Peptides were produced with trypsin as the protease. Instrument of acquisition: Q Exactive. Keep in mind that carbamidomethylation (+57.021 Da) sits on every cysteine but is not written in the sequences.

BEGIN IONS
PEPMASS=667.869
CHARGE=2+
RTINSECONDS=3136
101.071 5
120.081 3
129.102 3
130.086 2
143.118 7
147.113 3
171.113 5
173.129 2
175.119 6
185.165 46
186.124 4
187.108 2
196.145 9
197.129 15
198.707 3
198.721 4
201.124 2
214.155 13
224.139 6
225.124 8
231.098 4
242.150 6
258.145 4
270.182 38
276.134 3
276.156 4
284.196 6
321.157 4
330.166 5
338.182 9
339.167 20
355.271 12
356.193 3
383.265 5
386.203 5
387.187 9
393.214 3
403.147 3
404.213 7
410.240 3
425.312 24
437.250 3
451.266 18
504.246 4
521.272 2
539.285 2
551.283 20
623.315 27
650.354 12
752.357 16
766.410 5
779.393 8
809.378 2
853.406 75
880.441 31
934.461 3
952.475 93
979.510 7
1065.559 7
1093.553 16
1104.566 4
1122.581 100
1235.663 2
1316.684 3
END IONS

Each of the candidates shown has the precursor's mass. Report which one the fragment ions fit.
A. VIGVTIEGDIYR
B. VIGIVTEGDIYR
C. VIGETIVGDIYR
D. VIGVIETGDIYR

Which one? B, VIGIVTEGDIYR.

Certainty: almost certain
Ion assignments: 175.119: y1+; 338.182: y2+; 451.266: y3+; 623.315: y5+; 752.357: y6+; 853.406: y7+; 952.475: y8+; 1065.559: y9+; 1122.581: y10+; 1235.663: y11+; 270.182: b3+; 383.265: b4+; 321.157: y2-NH3+; 934.461: y8-H2O+; 1104.566: y10-H2O+; 185.165: a2+; 355.271: a4+; 143.118: int IG-CO; 171.113: int IG; 173.129: int VT-CO; 201.124: int VT; 231.098: int TE; 284.196: int IGI; 330.166: int VTE; 387.187: int VTEG; 403.147: int TEGD
Probable co-eluting peptide: QLNVTEVFQEK (2+), giving 147.113: y1+; 242.150: b2+; 276.156: y2+; 356.193: b3+; 404.213: y3+; 551.283: y4+; 650.354: y5+; 779.393: y6+; 880.441: y7+; 979.510: y8+; 1093.553: y9+